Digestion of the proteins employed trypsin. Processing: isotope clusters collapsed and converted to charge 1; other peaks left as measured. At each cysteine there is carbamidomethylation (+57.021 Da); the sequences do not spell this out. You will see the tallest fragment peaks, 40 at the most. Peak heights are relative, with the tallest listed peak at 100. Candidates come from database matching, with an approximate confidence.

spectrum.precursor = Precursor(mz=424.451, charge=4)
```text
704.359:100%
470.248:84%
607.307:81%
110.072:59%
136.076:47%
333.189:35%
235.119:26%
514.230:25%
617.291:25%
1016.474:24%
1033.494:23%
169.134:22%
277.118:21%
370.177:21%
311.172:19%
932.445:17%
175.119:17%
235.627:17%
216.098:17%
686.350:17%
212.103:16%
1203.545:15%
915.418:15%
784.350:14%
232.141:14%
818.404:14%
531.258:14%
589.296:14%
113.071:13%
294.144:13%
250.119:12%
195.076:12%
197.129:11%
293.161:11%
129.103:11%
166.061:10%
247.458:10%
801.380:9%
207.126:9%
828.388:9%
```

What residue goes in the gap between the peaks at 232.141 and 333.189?
With a residue mass of 101.048, threonine (T) matches the gap of 101.048.

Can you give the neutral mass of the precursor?
Neutral mass: 1693.775 Da; formula: (m/z − 1.00728) × 4.

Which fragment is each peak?
immonium H = 110.072 | immonium Y = 136.076 | int PV-CO = 169.134 | y_1 = 175.119 | b_2-NH3 = 195.076 | int PV = 197.129 | int PH-CO = 207.126 | b_2 = 212.103 | int TN = 216.098 | y_2 = 232.141 | int PH = 235.119 | y_4++ = 235.627 | b_3-H2O = 293.161 | b_3-NH3 = 294.144 | b_3 = 311.172 | y_3 = 333.189 | y_4 = 470.248 | b_5-NH3 = 514.230 | b_5 = 531.258 | y_5-H2O = 589.296 | y_5 = 607.307 | y_6-H2O = 686.350 | y_6 = 704.359 | y_7-NH3 = 801.380 | y_7 = 818.404 | y_8-NH3 = 915.418 | y_8 = 932.445 | y_9-NH3 = 1016.474 | y_9 = 1033.494 | y_11-H2O = 1203.545

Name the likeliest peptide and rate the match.
NPVYGMTNNPHHTGR (confident)

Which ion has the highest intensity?
The peak at m/z 704.359 is the ion y_6, which here means the last 6 residues (PHHTGR), charge 1+.

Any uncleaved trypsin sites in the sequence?
No, none.

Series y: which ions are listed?
y1, y2, y3, y4, y5, y6, y7, y8 and y9.

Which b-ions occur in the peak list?
b2, b3 and b5.